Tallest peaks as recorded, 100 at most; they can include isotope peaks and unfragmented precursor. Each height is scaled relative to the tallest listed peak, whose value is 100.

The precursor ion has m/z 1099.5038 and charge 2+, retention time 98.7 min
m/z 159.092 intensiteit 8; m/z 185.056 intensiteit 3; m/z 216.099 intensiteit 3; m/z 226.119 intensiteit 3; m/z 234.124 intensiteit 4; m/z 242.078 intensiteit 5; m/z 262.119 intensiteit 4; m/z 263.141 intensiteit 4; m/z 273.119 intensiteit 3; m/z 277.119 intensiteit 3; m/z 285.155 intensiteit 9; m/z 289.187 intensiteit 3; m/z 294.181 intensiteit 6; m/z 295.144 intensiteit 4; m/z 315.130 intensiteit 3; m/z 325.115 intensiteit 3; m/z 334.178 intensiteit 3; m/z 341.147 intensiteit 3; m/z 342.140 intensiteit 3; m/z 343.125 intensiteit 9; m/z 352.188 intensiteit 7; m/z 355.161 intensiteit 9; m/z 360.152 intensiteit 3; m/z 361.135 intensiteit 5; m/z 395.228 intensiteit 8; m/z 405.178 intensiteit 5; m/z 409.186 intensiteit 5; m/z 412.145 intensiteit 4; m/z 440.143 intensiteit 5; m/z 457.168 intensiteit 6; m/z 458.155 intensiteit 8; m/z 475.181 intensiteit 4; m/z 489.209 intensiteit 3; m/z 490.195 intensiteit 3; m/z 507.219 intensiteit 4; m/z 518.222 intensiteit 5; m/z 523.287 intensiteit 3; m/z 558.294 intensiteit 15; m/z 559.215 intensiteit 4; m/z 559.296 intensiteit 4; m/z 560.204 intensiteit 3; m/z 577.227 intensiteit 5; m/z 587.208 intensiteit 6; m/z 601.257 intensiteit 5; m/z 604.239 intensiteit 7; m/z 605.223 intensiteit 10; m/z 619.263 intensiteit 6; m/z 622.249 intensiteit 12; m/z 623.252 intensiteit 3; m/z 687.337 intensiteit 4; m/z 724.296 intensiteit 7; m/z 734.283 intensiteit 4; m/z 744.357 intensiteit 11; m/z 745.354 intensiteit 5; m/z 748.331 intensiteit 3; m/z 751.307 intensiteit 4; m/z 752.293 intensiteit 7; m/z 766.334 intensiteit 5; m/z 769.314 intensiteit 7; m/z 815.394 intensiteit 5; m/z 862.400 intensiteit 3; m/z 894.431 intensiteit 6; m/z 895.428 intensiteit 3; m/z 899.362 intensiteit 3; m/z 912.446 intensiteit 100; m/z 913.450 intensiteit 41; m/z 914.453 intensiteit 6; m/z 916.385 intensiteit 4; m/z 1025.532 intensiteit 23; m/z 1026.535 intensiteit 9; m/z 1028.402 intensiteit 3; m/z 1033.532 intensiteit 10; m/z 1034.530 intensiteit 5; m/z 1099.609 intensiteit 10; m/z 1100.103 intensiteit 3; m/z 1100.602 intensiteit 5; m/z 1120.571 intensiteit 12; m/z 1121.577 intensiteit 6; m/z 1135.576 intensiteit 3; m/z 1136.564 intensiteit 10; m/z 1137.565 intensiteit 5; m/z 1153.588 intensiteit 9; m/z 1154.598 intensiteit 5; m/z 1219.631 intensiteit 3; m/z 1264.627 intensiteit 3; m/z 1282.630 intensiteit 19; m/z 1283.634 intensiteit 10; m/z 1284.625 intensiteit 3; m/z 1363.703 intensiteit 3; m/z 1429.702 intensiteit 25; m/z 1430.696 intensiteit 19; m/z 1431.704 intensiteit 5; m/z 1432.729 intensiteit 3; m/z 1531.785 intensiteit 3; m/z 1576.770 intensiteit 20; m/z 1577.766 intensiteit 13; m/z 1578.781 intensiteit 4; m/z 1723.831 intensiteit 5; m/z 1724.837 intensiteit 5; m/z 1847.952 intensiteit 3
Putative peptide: DSGTNFFFEQLPAGEYTFK 99%
PTMs: none; Elemental formula: C103H140N22O32; Backbone bonds with an ion: 14 of 18; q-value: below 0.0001; Protein: Alpha-2-macroglobulin (MXAN_2974, Q1D840); Taxon: Myxococcus xanthus
Assignments:
mz,ion
185.056,b2-H2O
216.099,internal TN
226.119,internal PAG
234.124,internal NF-CO
242.078,b3-H2O
262.119,internal NF
273.119,internal GTN
277.119,internal FE
294.181,y2
295.144,internal FF
343.125,b4-H2O
355.161,internal PAGE
360.152,internal SGTN
361.135,b4
395.228,y3
405.178,internal FEQ
409.186,internal NFF
457.168,b5-H2O
458.155,b5-NH3
475.181,b5
518.222,internal PAGEY
558.294,y4
559.296,y4 13C
604.239,b6-H2O
605.223,b6-NH3
622.249,b6
623.252,b6 13C
687.337,y5
744.357,y6
745.354,y6 13C
751.307,b7-H2O
752.293,b7-NH3
769.314,b7
815.394,y7
894.431,y8-H2O
895.428,y8-H2O 13C
899.362,b8-NH3
912.446,y8
913.450,y8 13C
914.453,y8 13C2
916.385,b8
1025.532,y9
1026.535,y9 13C
1028.402,b9-NH3
1135.576,y10-H2O
1136.564,y10-NH3
1137.565,y10-NH3 13C
1153.588,y10
1154.598,y10 13C
1264.627,y11-H2O
1282.630,y11
1283.634,y11 13C
1429.702,y12
1430.696,y12 13C
1431.704,y12 13C2
1576.770,y13
1577.766,y13 13C
1578.781,y13 13C2
1723.831,y14
1724.837,y14 13C
Probably co-isolated: VGQVTDFDKLSLEVWTDGSVSPQDAVAYAAK, 3+, precursor 1099.55. Ions: b3 285.155, y3 289.187, y5 523.287, b8 862.400, y10 1033.532, y11 1120.571, y12 1219.631, b13 1432.729

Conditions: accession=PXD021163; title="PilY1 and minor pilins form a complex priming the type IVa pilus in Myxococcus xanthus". The material is from Myxococcus xanthus DK 1622. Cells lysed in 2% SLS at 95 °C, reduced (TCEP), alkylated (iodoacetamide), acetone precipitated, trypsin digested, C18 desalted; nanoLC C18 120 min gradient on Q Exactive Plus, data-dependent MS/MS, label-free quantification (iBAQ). Digestion was done with trypsin.